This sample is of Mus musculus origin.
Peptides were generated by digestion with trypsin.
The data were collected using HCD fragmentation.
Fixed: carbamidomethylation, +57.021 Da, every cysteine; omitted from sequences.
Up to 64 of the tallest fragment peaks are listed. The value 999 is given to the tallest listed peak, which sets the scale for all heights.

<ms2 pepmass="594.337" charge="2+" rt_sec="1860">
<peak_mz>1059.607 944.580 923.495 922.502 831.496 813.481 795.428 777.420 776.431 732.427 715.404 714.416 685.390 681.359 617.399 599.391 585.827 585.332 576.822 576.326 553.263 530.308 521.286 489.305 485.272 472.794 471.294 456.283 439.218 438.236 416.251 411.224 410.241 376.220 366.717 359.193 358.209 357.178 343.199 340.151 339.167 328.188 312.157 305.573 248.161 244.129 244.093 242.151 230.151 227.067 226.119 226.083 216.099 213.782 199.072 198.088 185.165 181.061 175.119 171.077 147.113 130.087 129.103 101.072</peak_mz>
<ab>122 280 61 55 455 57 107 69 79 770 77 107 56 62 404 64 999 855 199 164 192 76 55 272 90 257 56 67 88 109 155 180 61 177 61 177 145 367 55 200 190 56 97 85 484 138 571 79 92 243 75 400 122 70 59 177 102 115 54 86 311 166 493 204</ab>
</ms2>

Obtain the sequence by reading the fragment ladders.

The precursor sits at m/z 594.337 with charge 2+, so the neutral mass is 1186.659 Da.

y series, reading in from the C-terminus, initial value water plus a proton (19.018):
y1 147.113: +128.095 = K
y2 248.161: +101.048 = T
y3 376.220: +128.059 = Q
y4 489.305: +113.085 = L/I
y5 617.399: +128.094 = K
y6 732.427: +115.028 = D
y7 831.496: +99.069 = V
y8 944.580: +113.084 = L/I
y9 1059.607: +115.027 = D
Remaining mass between the last y ion and MH+: 128.06 = Q

Beginning at a proton (1.007), read the b ions from the N-terminus:
b2 244.093: +243.086 = maybe D + Q, or E + N, or G + W; order not shown
b3 357.178: +113.085 = L/I

The peptide in the match is QDLVDKLQTK, at 1186.656 Da by calculation. The masses do not tell L from I, so that choice is not read from the ladders.

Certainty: secure
Peak annotations: a1 (101.072), y1-H2O (129.103), y1-NH3 (130.087), y1 (147.113), a2 (216.099), b2-H2O (226.083), b2-NH3 (227.067), y2-H2O (230.151), int(LQ) (242.151), b2 (244.093), int(DK) (244.129), y2 (248.161), int(DLV) (328.188), b3-H2O (339.167), b3-NH3 (340.151), int(VDK) (343.199), b3 (357.178), y3-H2O (358.209), y3-NH3 (359.193), y6 2+ (366.717), y3 (376.220), y7 2+ (416.251), b4-H2O (438.236), b4-NH3 (439.218), int(LVDK) (456.283), y4-H2O (471.294), y8 2+ (472.794), int(DKLQ) (485.272), y4 (489.305), b9 2+ (521.286), y9 2+ (530.308), b5-H2O (553.263), precursor-H2O 2+ (585.332), precursor-NH3 2+ (585.827), y5-H2O (599.391), y5 (617.399), b6-H2O (681.359), y6-H2O (714.416), y6-NH3 (715.404), y6 (732.427), b7-NH3 (795.428), y7-H2O (813.481), y7 (831.496), b8-H2O (922.502), y8 (944.580), y9 (1059.607)